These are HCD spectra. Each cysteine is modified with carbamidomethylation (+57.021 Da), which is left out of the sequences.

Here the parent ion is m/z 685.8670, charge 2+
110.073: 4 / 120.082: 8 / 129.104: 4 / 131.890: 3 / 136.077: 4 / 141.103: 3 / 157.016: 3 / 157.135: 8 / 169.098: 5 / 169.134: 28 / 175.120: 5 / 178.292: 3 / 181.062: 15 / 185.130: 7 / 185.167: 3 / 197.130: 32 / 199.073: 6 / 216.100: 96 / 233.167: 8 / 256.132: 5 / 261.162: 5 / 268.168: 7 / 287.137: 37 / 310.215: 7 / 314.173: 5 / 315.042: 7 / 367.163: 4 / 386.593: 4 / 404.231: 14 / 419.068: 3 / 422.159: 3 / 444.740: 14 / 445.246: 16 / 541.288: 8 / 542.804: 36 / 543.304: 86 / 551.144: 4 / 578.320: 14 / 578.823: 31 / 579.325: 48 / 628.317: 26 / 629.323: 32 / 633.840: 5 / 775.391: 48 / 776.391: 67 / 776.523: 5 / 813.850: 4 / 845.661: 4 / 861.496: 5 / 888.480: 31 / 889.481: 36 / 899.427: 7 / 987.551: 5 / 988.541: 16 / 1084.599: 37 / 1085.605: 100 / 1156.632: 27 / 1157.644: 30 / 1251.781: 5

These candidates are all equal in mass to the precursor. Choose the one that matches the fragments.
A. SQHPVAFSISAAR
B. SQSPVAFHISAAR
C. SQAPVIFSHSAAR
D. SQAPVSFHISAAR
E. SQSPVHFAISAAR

Choice C (SQAPVIFSHSAAR).

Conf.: 99%
Identified fragments: 110.073 [H immonium], 120.082 [F immonium], 141.103 [int AP-CO], 169.098 [int AP], 169.134 [int PV-CO], 175.120 [y1], 197.130 [int PV], 199.073 [b2-NH3], 216.100 [b2], 233.167 [int IF-CO], 261.162 [int IF], 268.168 [int APV], 287.137 [b3], 310.215 [int PVI], 367.163 [b4-NH3], 404.231 [y4], 444.740 [y8 2+], 541.288 [y5], 542.804 [y10 2+], 578.320 [y11 2+], 579.325 [b6-NH3], 628.317 [y6], 633.840 [y12-NH3 2+], 775.391 [y7], 888.480 [y8], 987.551 [y9], 1084.599 [y10]